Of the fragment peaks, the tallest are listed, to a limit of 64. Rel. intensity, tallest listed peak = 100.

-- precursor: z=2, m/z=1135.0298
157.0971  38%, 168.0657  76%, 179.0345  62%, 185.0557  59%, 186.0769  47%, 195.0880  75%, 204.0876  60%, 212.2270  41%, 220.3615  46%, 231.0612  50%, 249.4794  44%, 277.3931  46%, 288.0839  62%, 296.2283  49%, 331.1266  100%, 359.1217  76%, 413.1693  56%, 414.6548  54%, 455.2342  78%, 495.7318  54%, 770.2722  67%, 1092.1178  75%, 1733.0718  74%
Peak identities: 231.0612 is b2+, 288.0839 is b3+, 331.1266 is a4+, 359.1217 is b4+, 455.2342 is y4+
Proposed sequence: N[+0.9840]DGALGVITDFTDIMSYHGNK
Estimated confidence: 0.55
Not ruled out: none found

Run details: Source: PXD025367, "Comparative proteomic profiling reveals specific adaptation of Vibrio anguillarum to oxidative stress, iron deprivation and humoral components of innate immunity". organism=Vibrio anguillarum. Proteins were digested with trypsin. MS/MS on Q Exactive, fragmentation by HCD.